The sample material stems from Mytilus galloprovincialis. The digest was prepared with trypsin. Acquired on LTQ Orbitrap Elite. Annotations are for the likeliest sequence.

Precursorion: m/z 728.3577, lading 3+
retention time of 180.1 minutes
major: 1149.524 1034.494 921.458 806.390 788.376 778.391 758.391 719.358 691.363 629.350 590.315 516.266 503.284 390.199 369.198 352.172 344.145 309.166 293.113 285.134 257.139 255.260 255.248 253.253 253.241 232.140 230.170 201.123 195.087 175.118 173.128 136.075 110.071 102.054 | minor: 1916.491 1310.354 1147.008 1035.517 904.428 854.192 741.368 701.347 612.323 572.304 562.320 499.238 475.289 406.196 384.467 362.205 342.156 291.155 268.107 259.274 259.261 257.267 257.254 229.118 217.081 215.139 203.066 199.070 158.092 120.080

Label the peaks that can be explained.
{"175.12": "y1+", "232.14": "y2+", "369.20": "y3+", "516.27": "y4+", "629.35": "y5+", "758.39": "y6+", "921.46": "y7+", "390.20": "b1+", "503.28": "b2+", "590.32": "b3+", "719.36": "b4+", "806.39": "b5+", "1034.49": "b7+", "1149.52": "b8+", "158.09": "y1-NH3+", "352.17": "y3-NH3+", "499.24": "y4-NH3+", "612.32": "y5-NH3+", "741.37": "y6-NH3+", "904.43": "y7-NH3+", "572.30": "b3-H2O+", "701.35": "b4-H2O+", "788.38": "b5-H2O+", "362.21": "a1+", "475.29": "a2+", "562.32": "a3+", "691.36": "a4+", "778.39": "a5+", "173.13": "int LS-CO", "195.09": "int HG", "199.07": "int SE-H2O", "201.12": "int LS", "217.08": "int SE", "229.12": "int LD", "257.14": "int FH-CO", "285.13": "int FH", "293.11": "int YE", "342.16": "int FHG", "344.15": "int LDD", "406.20": "int IYE", "102.05": "Imm-E", "110.07": "Imm-H", "120.08": "Imm-F", "136.08": "Imm-Y", "230.17": "cleaved tag"}

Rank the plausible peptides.
[+229.1629]-C[+57.0215]LSESLDDIYEIFHGR
Conf.: confident

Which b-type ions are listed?
b1, b2, b3, b4, b5, b7 and b8.

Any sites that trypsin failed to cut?
Zero missed sites.